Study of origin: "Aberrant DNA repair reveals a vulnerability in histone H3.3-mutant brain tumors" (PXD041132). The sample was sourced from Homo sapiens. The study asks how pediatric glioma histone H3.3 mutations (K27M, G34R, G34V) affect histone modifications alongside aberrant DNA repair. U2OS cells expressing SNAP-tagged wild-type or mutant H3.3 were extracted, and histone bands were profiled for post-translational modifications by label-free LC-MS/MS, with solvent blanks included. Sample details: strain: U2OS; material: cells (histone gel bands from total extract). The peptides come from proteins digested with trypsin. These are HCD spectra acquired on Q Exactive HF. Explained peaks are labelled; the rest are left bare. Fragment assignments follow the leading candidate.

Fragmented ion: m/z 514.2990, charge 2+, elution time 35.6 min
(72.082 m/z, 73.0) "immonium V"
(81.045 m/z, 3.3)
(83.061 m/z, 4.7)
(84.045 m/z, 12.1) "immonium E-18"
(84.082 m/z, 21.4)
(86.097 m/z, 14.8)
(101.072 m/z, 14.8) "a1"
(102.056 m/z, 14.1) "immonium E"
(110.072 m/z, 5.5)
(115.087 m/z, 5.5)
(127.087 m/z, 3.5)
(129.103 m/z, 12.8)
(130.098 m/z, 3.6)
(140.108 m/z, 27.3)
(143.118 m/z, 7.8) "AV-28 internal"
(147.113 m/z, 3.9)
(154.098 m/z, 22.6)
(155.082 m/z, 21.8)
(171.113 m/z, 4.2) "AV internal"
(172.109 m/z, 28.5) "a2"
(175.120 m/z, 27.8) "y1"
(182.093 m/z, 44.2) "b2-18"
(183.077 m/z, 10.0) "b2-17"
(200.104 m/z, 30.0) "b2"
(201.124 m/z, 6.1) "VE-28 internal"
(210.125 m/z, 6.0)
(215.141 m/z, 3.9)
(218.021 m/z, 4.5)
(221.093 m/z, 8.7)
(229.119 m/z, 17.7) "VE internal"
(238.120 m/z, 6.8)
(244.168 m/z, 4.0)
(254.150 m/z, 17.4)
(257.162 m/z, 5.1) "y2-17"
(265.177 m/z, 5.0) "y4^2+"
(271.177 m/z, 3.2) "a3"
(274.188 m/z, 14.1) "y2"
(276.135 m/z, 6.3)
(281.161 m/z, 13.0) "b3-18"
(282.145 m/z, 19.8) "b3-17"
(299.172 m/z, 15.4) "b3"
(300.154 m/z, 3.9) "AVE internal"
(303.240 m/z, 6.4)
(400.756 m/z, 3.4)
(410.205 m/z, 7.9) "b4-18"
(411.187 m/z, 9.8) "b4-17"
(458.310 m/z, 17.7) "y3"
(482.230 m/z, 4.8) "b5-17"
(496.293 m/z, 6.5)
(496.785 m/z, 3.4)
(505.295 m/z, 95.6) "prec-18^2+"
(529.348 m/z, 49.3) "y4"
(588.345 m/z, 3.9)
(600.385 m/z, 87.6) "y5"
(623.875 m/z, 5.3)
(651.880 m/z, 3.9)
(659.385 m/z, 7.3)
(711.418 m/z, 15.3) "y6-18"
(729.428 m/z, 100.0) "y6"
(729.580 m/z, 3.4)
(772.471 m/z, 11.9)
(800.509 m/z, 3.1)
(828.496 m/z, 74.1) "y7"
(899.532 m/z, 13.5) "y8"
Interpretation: QAVEAAK(prop)VR (90%)
Mass error: +1.2 ppm
Intensity explained: 76%
Backbone bonds with an ion: 8 of 8
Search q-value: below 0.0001
Source protein: Small ribosomal subunit protein mS22 (MRPS22, P82650)
Organism: Homo sapiens
Measured neutral mass: 1026.583 Da
Residues the ladder does not order: none